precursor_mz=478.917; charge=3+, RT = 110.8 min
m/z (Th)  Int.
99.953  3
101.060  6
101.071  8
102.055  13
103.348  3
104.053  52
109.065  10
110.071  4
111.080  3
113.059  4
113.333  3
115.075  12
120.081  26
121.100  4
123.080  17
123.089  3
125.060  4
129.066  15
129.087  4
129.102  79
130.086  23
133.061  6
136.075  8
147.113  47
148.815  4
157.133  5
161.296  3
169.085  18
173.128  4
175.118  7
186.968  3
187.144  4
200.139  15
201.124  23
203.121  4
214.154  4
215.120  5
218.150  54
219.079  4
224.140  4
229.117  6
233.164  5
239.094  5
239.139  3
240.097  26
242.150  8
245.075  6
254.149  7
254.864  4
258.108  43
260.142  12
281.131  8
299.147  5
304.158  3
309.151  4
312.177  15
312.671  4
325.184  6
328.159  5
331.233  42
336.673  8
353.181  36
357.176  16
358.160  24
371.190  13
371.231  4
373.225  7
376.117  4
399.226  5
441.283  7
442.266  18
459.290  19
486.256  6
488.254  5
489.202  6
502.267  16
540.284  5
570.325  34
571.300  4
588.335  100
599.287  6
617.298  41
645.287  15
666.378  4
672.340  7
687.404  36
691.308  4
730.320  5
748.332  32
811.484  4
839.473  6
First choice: MKLEDMVEQLAK
Reliability: near certain, 99%
Elemental formula: C61H107N15O20S2
Explained intensity: 72%
Precursor neutral mass: 1433.729 Da
Order not fixed by the main ion series: M1-K2
Fragment matches: immonium Q (101.071); immonium E (102.055); immonium M (104.053); y1-18 (129.102); y1-17 (130.086); y1 (147.113); y2-18 (200.139); y2-17 (201.124); internal QL-28 (214.154); y2 (218.150); internal VE (229.117); internal EQ-18 (240.097); internal QL (242.150); internal ED (245.075); internal EQ (258.108); b2 (260.142); b5(2+) (309.151); y3 (331.233); internal EQL-18 (353.181); internal VEQ (357.176); internal LED (358.160); internal EQL (371.190); b3 (373.225); internal EDM (376.117); y4-18 (441.283); y4-17 (442.266); y4 (459.290); internal KLED (486.256); internal LEDM (489.202); b4 (502.267); y5-18 (570.325); y5 (588.335); b5-18 (599.287); b5 (617.298); y6 (687.404); b6-18 (730.320); b6 (748.332)

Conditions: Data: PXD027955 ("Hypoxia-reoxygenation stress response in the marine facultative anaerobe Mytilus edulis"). The sample was prepared from Mytilus edulis. Conditions of this sample: material: digestive gland mitochondria; extract: phosphoprotein enrichment; treatment: hypoxia-reoxygenation (10 min anoxia, 15 min reoxygenation). Protease used: trypsin. MS/MS acquired on Q Exactive.